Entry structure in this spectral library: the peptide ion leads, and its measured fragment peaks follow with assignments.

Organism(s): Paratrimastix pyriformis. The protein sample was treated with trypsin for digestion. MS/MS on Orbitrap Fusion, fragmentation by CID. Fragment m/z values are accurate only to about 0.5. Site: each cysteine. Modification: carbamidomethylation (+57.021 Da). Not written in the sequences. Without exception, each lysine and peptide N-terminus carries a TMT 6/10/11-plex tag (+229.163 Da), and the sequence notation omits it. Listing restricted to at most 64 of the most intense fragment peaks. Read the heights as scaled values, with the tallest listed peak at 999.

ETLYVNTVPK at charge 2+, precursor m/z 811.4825
	473.36  999 (y2)
	1150.72  329
	474.39  323 (y2 iso1)
	1132.72  273 (b8-NH3)
	803.44  225 (parent-NH3++)
	736.42  225 (b4)
	1050.62  207 (b7)
	573.38  191 (b3)
	1051.80  186
	1149.74  172 (b8)
	737.39  159
	802.76  155 (parent-H2O++)
	787.50  142 (y5)
	835.38  141 (b5)
	836.50  140
	1131.70  136 (b8-H2O)
	788.53  120
	789.89  103
	887.63  102
	950.71  99
	460.31  90 (b2)
	376.34  89 (y1)
	886.52  86 (y6)
	949.51  76 (b6)
	359.21  76 (b1)
	1467.93  72
	1033.63  70 (b7-NH3)
	574.45  68 (b3 iso1)
	1049.67  68 (y7)
	572.35  64 (y3)
	1264.86  60
	1106.73  56
	1032.55  52
	673.39  51 (y4)
	1466.01  44
	1151.69  40
	674.39  39
	1007.71  37
	1464.92  36
	1134.00  35
	230.25  34
	545.42  32 (a3)
	1105.70  32
	1163.79  32
	1122.71  32
	708.49  31 (a4)
	1466.96  31
	461.32  29 (b2 iso1)
	1468.87  29
	555.26  28 (b3-H2O)
	331.30  27 (a1)
	529.37  26
	770.49  24 (y5-NH3)
	794.39  24
	475.25  24
	1006.53  23
	1393.90  22
	1263.83  21 (y9)
	804.47  21
	1162.80  20 (y8)
	360.25  20 (b1 iso1)
	781.18  20
	377.40  20 (y1 iso1)
	416.33  18
Chance of being right: 0.99

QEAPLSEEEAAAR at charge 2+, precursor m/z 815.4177
	1073.61  999
	487.16  741 (b2)
	783.92  731
	806.86  594 (parent-H2O++)
	558.24  563 (b3)
	1144.66  555
	1072.60  547 (y10)
	1143.54  375 (y11)
	1476.81  351
	1273.66  330
	488.27  326 (b2 iso1)
	769.39  311
	798.37  303
	797.39  268
	768.48  254 (b5)
	1473.69  245
	1474.89  241
	1243.69  241
	518.35  208
	863.41  207
	517.32  193 (y5)
	985.54  187
	358.38  181 (b1)
	460.13  180
	720.08  179
	794.54  175
	1457.02  172
	1475.92  166
	807.53  163
	760.87  151
	389.45  147
	984.16  147
	459.35  146 (a2)
	1255.73  144
	771.62  141
	1272.70  140 (y12)
	766.68  137
	646.27  132 (y6)
	761.86  123
	1242.90  115
	388.27  115 (y4)
	684.53  111
	1114.38  105
	572.12  105
	530.35  105 (a3)
	376.17  103
	701.94  102
	757.09  102
	1401.90  99
	779.67  98
	1472.92  98
	621.96  97
	711.11  95
	784.99  94
	359.03  94
	230.04  92
	775.50  88 (y7)
	855.45  86 (b6)
	1477.60  86
	559.21  86 (b3 iso1)
	801.37  85
	1274.76  84
	782.76  84
	757.79  83
Chance of being right: 0.99

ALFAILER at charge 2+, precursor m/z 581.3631
	745.50  999 (b5)
	987.72  680 (b7)
	632.39  630 (b4)
	1006.66  575
	1007.76  485
	858.56  482 (b6)
	861.51  402 (y7)
	748.42  363 (y6)
	301.30  279 (b1 or y5++)
	414.29  248 (b2)
	230.30  247
	561.28  229 (b3)
	572.33  228 (parent-H2O++)
	932.63  221
	175.17  210 (y1)
	1003.65  166
	400.23  152 (y3-NH3)
	601.34  140 (y5)
	1004.66  119
	273.33  118 (a1)
	510.36  105
	1005.61  102
	287.17  89 (y2-NH3)
	560.26  79
	530.37  73 (y4)
	269.15  72
	765.04  65
	386.39  65 (a2)
	417.26  63 (y3)
	717.49  55 (a5)
	243.25  53
	743.40  52
	959.67  52 (a7)
	741.46  42
	742.35  40
	989.62  39
	382.17  39
	420.35  38
	513.35  37 (y4-NH3)
	419.30  36
	633.55  34 (b4 iso1)
	533.32  33 (a3)
	421.30  29
	186.17  28
	215.10  28
	252.14  28
	558.29  26
	862.68  26 (y7 iso1)
	429.92  25
	859.67  25 (b6 iso1)
	504.56  24
	573.12  24
	304.20  23 (y2)
	602.50  21 (y5 iso1)
	857.77  21
	747.26  21
	830.63  20 (a6)
	874.48  20
	986.63  20
	631.48  19
	343.43  19
	373.23  18
	604.35  18
	744.38  17
Chance of being right: 0.99

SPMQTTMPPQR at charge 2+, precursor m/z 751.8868
	1186.65  999 (y10)
	742.96  717 (parent-H2O++)
	1006.64  696 (b7)
	497.27  505 (y4)
	729.69  473 (y6)
	480.28  285
	317.28  279 (b1)
	1345.81  225
	1344.76  223
	875.50  208 (b6)
	1273.74  198
	230.25  153
	289.30  145 (a1)
	830.28  144 (y7)
	736.81  142
	1348.80  126
	988.45  125 (b7-H2O)
	1187.50  121 (y10 iso1)
	628.22  113 (y5)
	437.29  111
	1347.83  106
	673.30  100 (b4)
	1328.69  96 (b10)
	444.27  89
	958.53  87 (y8)
	719.85  86
	1059.63  86
	731.00  86
	978.64  85 (a7)
	774.37  83 (b5)
	962.68  69
	400.32  68 (y3)
	1058.55  67
	857.41  67 (b6-H2O)
	340.24  66
	545.31  60 (b3)
	593.77  59 (y10++)
	420.23  55
	678.22  53
	831.21  49 (y7 iso1)
	720.86  45
	445.32  43
	1089.61  41 (y9)
	383.24  39 (y3-NH3)
	1168.63  39 (y10-H2O)
	517.36  38 (a3)
	487.25  36
	1309.71  35
	989.40  34
	733.79  33
	658.84  33
	341.32  33
	1346.78  32
	712.30  31 (y6-NH3)
	429.31  31
	1312.67  31
	1016.59  29
	463.13  29
	645.49  28 (a4)
	688.31  28
	1188.31  28
	611.26  27 (y5-NH3)
	1057.58  27
	725.20  27
Chance of being right: 0.99

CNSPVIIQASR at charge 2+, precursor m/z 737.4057
	728.72  999 (parent-H2O++)
	900.58  867 (b6)
	883.72  738 (y8)
	787.43  590 (b5)
	1317.86  585
	1084.73  479 (y10)
	1318.87  472
	1013.80  420 (b7)
	591.23  389 (b3)
	970.70  364 (y9)
	1244.98  272
	390.26  263 (b1)
	504.28  256 (b2)
	1319.96  252
	563.29  218 (a3)
	1141.72  212 (b8)
	574.33  199 (b3-NH3 or y5)
	1316.87  186
	1315.90  165
	722.38  161
	687.57  156 (y6)
	1299.83  149 (b10)
	461.29  140 (y4)
	362.26  131 (a1)
	691.87  109
	1212.79  103 (b9)
	230.26  98
	713.65  95
	872.63  95 (a6)
	759.33  84
	573.28  79 (b3-H2O)
	476.23  78
	606.81  67
	705.38  66
	450.81  64
	716.38  63
	719.40  55
	444.19  54
	1067.71  51 (y10-NH3)
	316.38  51
	557.26  51
	1301.84  49
	1085.66  49 (y10 iso1)
	786.34  47
	1300.80  44 (b10 iso1)
	720.25  43
	333.25  43 (y3)
	507.28  37
	394.29  36
	1013.09  34
	592.39  33 (b3 iso1)
	242.19  31
	443.26  30 (y4-H2O)
	335.72  30
	540.25  30
	413.20  29
	426.27  29
	985.70  27 (a7)
	287.23  27
	683.34  27
	245.15  26 (y2-NH3)
	383.32  26
	262.27  26 (y2)
	407.31  25
Chance of being right: 0.99